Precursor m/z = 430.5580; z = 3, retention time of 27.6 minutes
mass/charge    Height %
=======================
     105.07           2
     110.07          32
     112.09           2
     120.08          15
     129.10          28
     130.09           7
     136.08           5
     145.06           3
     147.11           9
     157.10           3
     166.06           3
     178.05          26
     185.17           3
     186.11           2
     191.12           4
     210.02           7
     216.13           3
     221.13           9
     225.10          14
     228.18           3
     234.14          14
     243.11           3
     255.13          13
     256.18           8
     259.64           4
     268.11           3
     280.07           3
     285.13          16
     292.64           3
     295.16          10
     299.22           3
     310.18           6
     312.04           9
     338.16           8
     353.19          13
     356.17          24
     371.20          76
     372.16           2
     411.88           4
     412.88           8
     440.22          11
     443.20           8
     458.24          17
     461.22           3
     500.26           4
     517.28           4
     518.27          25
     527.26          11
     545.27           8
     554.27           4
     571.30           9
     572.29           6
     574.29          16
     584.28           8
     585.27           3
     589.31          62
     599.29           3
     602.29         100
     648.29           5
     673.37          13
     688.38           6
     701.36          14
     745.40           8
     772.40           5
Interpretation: RVN[Deamidated]SSGVAFHSK (prob. 95%)
Mods: deamidation on N3; Precursor mass error: -0.2 ppm; Share of listed intensity explained: 82%; Residues whose order the peaks leave open: R1-V2, F9-H10
Peak labels: {"b6": 602.29, "b3": 371.20, "y5": 589.31, "Imm-H": 110.07, "y1-H2O": 129.10, "y4": 518.27, "AFH internal": 356.17, "b4": 458.24, "a6": 574.29, "FH internal": 285.13, "b2-NH3++": 120.08, "HS internal": 225.10, "b7": 701.36, "y2": 234.14, "b3-H2O": 353.19, "a7": 673.37, "b5-H2O": 527.26, "b4-H2O": 440.22, "y5++": 295.16, "y5-H2O": 571.30, "y1": 147.11, "AFHS internal": 443.20, "y7": 745.40, "b6-H2O": 584.28, "b2": 256.18, "b5": 545.27, "y1-NH3": 130.09, "y6": 688.38, "b8": 772.40, "a5": 517.28, "y4++": 259.64, "y4-H2O": 500.26, "b6-H2O++": 292.64, "y2-H2O": 216.13, "GV internal": 157.10, "a2": 228.18, "SG internal": 145.06, "b3++": 186.11, "FHS internal": 372.16, "Imm-R-NH3": 112.09}

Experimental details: Protein cleavage by trypsin. Instrument used: Q Exactive. Fragmentation used: HCD.